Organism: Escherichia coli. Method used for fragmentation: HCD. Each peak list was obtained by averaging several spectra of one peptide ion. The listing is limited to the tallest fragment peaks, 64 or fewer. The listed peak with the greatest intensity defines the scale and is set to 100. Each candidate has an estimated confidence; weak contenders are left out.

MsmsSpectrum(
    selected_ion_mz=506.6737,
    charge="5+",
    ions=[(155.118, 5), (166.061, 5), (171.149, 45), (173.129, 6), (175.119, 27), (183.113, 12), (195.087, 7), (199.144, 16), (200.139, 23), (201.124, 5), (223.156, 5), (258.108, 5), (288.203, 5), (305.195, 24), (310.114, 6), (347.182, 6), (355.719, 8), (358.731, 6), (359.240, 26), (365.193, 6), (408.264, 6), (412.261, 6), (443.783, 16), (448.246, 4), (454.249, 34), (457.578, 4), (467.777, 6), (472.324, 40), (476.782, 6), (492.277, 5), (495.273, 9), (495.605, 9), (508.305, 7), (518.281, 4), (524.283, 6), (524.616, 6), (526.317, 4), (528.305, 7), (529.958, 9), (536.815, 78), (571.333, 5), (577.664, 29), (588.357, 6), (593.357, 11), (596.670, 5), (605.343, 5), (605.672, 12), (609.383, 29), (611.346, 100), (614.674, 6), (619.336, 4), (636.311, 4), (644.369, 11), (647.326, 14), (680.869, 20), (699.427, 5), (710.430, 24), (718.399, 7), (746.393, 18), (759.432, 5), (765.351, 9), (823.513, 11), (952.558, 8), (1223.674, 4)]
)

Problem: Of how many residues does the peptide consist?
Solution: Length: 21 residues.

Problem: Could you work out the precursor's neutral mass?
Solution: 2528.332 Da, which is the difference m/z − 1.00728 multiplied by 5.

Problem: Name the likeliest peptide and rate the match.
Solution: YRM[+15.9949]FSKLNIHGDVELTHLAIR [99%]

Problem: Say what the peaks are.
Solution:
472.324	y4
454.249	y12^3
609.383	y5
175.119	y1
359.240	y3
710.430	y6
305.195	y5^2
680.869	y12^2
823.513	y7
529.958	y14^3
952.558	y8
355.719	y6^2
365.193	int(NIH)
467.777	y8-18^2
412.261	y7^2
310.114	int(HGD)
476.782	y8^2
288.203	y2
526.317	y9^2
1223.674	y11